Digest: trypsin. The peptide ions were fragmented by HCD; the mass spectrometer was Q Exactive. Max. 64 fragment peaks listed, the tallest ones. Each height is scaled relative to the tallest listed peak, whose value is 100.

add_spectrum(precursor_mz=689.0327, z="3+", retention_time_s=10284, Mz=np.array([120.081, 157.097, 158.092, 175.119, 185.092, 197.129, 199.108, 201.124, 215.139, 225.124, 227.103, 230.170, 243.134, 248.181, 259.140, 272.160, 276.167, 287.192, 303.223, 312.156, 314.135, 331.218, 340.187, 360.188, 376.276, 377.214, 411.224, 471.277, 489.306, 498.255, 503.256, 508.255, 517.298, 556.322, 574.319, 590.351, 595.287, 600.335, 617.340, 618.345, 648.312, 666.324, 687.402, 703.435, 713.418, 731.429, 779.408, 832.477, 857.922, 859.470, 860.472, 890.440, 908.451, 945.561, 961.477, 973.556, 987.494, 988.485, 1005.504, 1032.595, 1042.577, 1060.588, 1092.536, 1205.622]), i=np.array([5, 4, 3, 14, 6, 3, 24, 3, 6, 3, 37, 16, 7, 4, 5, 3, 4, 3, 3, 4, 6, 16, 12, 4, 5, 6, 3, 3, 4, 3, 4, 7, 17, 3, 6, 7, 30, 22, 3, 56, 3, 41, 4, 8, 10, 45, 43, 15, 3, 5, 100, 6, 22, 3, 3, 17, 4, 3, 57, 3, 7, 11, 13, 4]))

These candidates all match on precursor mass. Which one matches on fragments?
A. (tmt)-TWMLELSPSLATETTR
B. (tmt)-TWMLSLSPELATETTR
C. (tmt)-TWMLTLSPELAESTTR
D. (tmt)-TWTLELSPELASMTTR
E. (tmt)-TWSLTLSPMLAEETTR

(D)

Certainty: confident
Identified fragments:
internal SP-CO 157.10
y1-NH3+ 158.09
y1+ 175.12
internal SP 185.09
internal TL-H2O 197.13
internal PE-CO 199.11
internal LS 201.12
internal TL 215.14
internal LE-H2O 225.12
internal PE 227.10
tag ion 230.17
internal LE 243.13
y2-NH3+ 259.14
internal LAS 272.16
y2+ 276.17
a1+ 303.22
internal SPE 314.14
b1+ 331.22
internal PEL 340.19
y3-NH3+ 360.19
y3+ 377.21
internal PELA 411.22
a2+ 489.31
internal PELAS 498.26
y9++ 503.26
y4+ 508.26
b2+ 517.30
a3+ 590.35
y5+ 595.29
b3-H2O+ 600.34
b3+ 618.35
y6-H2O+ 648.31
y6+ 666.32
a4+ 703.44
b4-H2O+ 713.42
b4+ 731.43
y7+ 779.41
a5+ 832.48
b5+ 860.47
y8-H2O+ 890.44
y8+ 908.45
a6+ 945.56
b6+ 973.56
y9-H2O+ 987.49
y9-NH3+ 988.49
y9+ 1005.50
a7+ 1032.60
b7-H2O+ 1042.58
b7+ 1060.59
y10+ 1092.54
y11+ 1205.62